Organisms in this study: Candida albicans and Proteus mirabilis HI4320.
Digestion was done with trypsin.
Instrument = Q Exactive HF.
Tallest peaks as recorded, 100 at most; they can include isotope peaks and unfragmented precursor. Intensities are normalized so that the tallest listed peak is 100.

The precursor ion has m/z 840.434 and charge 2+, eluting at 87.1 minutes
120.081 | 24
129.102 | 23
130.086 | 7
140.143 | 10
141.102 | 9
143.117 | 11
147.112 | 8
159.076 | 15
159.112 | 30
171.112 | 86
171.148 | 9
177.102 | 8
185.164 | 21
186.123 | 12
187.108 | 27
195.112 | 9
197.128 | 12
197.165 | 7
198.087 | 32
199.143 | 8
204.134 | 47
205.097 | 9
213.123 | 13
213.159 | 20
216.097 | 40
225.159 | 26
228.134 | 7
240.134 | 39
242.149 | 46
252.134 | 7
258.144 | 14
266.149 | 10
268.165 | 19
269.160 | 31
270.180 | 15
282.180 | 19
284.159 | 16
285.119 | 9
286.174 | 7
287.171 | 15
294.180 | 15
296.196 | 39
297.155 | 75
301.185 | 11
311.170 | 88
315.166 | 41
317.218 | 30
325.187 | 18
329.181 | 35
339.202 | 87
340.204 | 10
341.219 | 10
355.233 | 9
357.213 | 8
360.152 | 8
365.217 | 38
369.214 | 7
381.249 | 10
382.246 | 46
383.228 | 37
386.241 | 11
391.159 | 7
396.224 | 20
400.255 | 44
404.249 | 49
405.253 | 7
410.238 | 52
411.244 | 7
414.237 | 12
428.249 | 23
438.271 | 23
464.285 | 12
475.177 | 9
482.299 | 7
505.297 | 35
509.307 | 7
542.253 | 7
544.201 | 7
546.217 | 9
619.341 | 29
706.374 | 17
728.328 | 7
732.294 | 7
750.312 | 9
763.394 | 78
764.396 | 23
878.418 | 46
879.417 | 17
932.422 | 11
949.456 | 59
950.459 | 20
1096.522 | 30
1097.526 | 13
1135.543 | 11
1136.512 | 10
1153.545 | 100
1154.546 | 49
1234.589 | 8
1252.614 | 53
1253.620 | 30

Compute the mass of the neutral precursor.
1678.853 Da; that is (m/z − 1.00728) times 2.

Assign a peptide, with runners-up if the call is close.
LGASVVGFADGSNTSLGK (very high)

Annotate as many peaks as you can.
147.112 = y(1), 204.134 = y(2), 317.218 = y(3), 404.249 = y(4), 505.297 = y(5), 619.341 = y(6), 706.374 = y(7), 763.394 = y(8), 878.418 = y(9), 949.456 = y(10), 1096.522 = y(11), 1153.545 = y(12), 1252.614 = y(13), 171.112 = b(2), 242.149 = b(3), 329.181 = b(4), 428.249 = b(5), 129.102 = y(1)-H2O, 130.086 = y(1)-NH3, 186.123 = y(2)-H2O, 187.108 = y(2)-NH3, 386.241 = y(4)-H2O, 932.422 = y(10)-NH3, 1135.543 = y(12)-H2O, 1136.512 = y(12)-NH3, 311.170 = b(4)-H2O, 410.238 = b(5)-H2O, 509.307 = b(6)-H2O, 143.117 = a(2), 301.185 = a(4), 400.255 = a(5), 159.076 = int(AS), 171.148 = int(VV-CO), 177.102 = int(GF-CO), 198.087 = int(NT-H2O), 199.143 = int(VV), 205.097 = int(GF), 216.097 = int(NT), 240.134 = int(ASV-H2O), 258.144 = int(ASV), 268.165 = int(SVV-H2O), 286.174 = int(SVV), 315.166 = int(GASV), 357.213 = int(ASVV), 360.152 = int(GSNT), 391.159 = int(GFAD), 120.081 = imm F, 405.253 = y(4) iso1, 411.244 = b(5)-H2O iso1, 764.396 = y(8) iso1, 879.417 = y(9) iso1, 950.459 = y(10) iso1, 1097.526 = y(11) iso1, 1154.546 = y(12) iso1, 1253.620 = y(13) iso1